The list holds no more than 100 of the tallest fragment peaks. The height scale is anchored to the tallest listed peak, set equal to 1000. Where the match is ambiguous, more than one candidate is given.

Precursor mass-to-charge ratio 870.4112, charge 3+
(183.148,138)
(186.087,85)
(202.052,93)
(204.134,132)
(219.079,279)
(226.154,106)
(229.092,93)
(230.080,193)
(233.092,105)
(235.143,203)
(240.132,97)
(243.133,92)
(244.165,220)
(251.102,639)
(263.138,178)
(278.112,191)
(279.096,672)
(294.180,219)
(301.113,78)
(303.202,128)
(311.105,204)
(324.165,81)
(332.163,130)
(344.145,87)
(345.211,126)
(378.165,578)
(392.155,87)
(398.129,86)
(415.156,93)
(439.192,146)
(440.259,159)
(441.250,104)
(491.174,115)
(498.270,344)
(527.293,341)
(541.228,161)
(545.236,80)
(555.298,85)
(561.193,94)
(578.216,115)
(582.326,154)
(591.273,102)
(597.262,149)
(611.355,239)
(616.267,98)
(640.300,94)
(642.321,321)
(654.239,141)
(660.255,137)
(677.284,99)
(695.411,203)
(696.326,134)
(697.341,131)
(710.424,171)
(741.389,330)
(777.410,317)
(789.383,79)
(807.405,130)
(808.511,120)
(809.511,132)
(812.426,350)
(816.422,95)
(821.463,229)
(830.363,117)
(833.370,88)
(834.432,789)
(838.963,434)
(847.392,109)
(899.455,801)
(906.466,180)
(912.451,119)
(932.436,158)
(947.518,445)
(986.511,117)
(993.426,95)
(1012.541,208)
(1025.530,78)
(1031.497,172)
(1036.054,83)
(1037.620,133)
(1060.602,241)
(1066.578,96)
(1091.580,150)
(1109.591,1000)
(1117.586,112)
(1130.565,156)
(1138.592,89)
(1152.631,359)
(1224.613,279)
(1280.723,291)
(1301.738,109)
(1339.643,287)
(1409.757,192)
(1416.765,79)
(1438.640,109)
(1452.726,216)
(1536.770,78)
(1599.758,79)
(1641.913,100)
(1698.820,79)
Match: AVYNNADVYM(+15.99)LDDPLSAVDSHVGK (99%)
PTMs: oxidation on M10 | Chemical formula: C113H173N29O40S | Mass error: +0.1 ppm | Explained intensity: 34% | Bonds covered: 15 of 23 | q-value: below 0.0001 | Precursor neutral mass: 2608.212 Da
Labelled peaks: 204.13 is y(2), 303.20 is y(3), 440.26 is y(4), 527.29 is y(5), 642.32 is y(6), 741.39 is y(7), 812.43 is y(8), 899.46 is y(9), 1012.54 is y(10), 1109.59 is y(11), 555.30 is y(11) 2+, 1224.61 is y(12), 1339.64 is y(13), 1452.73 is y(14), 1599.76 is y(15), 847.39 is b(8), 1091.58 is y(11)-H2O, 1698.82 is y(16)-CH4SO, 545.24 is b(5)-NH3, 616.27 is b(6)-NH3, 830.36 is b(8)-NH3, 993.43 is b(9)-NH3, 301.11 is int. NAD, 324.17 is int. SHV, 344.15 is int. LDD, 378.17 is int. DVY, 392.16 is int. YNN, 415.16 is int. NNAD, 439.19 is int. VDSH
Probably mixed in: AM(+15.99)IEKDEVVVIGFFK, 2+, precursor 870.97. Ions: 219.08 is b(2), 294.18 is y(2), 332.16 is b(3), 441.25 is y(3), 498.27 is y(4), 611.36 is y(5), 710.42 is y(6), 833.37 is b(7), 932.44 is b(8), 1130.57 is b(10), 1152.63 is y(10), 1280.72 is y(11), 1409.76 is y(12)

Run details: Sample: Mytilus edulis. Peptides were produced with trypsin as the protease. Run on Q Exactive.